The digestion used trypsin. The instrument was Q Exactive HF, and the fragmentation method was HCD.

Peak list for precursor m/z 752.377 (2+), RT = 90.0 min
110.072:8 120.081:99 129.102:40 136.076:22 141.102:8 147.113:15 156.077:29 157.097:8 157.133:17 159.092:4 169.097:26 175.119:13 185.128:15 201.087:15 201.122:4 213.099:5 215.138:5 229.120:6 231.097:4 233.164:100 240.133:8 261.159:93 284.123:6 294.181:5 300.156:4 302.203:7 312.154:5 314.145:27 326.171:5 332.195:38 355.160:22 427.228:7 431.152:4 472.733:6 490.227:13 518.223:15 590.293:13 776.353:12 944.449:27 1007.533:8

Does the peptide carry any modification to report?
The answer is no.

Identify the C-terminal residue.
It is histidine (H).

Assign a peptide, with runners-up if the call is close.
FLALDPAADYITGH [near certain, 99%]

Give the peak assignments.
* 156.08 = y1+
* 213.10 = y2+
* 314.15 = y3+
* 427.23 = y4+
* 590.29 = y5+
* 776.35 = y7+
* 944.45 = y9+
* 472.73 = y9++
* 261.16 = b2+
* 332.20 = b3+
* 233.16 = a2+
* 141.10 = PA-CO internal
* 157.13 = LA-CO internal
* 169.10 = PA internal
* 185.13 = LA internal
* 201.12 = LD-CO internal
* 215.14 = IT internal
* 229.12 = LD internal
* 240.13 = PAA internal
* 284.12 = DPA internal
* 300.16 = ALD internal
* 326.17 = LDP internal
* 355.16 = DPAA internal
* 518.22 = PAADY internal
* 110.07 = immonium H
* 120.08 = immonium F
* 136.08 = immonium Y

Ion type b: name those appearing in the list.
b2 and b3.